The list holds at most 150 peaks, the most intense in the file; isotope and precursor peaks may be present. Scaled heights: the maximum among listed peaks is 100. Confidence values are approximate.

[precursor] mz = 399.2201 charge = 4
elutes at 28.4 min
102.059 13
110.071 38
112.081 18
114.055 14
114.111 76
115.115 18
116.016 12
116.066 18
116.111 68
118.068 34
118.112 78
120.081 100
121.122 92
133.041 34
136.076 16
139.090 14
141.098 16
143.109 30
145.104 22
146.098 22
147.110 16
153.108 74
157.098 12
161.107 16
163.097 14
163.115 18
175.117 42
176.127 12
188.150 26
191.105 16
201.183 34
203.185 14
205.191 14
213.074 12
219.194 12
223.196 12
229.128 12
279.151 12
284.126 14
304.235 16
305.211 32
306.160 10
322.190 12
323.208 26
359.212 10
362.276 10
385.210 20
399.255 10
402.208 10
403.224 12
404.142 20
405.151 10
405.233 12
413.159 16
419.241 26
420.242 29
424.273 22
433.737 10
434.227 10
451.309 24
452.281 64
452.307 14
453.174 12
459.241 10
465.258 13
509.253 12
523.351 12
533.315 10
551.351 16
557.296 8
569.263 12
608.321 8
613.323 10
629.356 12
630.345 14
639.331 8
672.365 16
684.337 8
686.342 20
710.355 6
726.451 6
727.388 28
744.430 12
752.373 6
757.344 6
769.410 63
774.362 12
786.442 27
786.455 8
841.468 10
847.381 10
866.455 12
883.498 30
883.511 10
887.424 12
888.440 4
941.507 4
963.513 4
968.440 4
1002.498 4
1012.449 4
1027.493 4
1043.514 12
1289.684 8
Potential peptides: {"[iTRAQ8plex]-FVC[Carbamidomethyl]PPNRPFR": "99%"}
Mods: an iTRAQ 8-plex tag on the N-terminus and carbamidomethylation on C3; Monoisotopic mass: 1592.8553 Da; Intensity explained: 37%; Bond coverage: 7 of 9; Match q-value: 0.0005; From protein: EGF-like domain-containing protein (LRP1, A0ABI7YCZ1); Protein positions: 3693-3702; Taxon: Felis catus; Precursor neutral mass: 1592.851 Da; Stretches of unproven order: P5-R7
Fragment ions: tag reporter (121.122), tag reporter (118.112), tag reporter (114.111), tag reporter (116.111), b1 (452.281), y6-NH3 (769.410), y1 (175.117), cleaved tag (305.211), y7 (883.498), y6 (786.442), y3 (419.241), y6-NH3^2 (385.210), tag reporter (115.115), y5-NH3 (672.365), b2 (551.351), int PPNR (465.258), a2 (523.351), y8 (1043.514), y7-NH3 (866.455), y2 (322.190), y3-NH3 (402.208), y7-NH3^2 (433.737), b6-NH3 (1002.498)

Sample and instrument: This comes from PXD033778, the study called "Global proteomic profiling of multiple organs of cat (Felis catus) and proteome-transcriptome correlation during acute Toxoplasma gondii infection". Taxon: Felis catus. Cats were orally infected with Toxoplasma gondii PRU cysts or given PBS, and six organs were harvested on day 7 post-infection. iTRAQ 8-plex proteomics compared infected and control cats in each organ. Sample conditions: time: 7 days post-infection. Digest: trypsin. Run on TripleTOF 5600.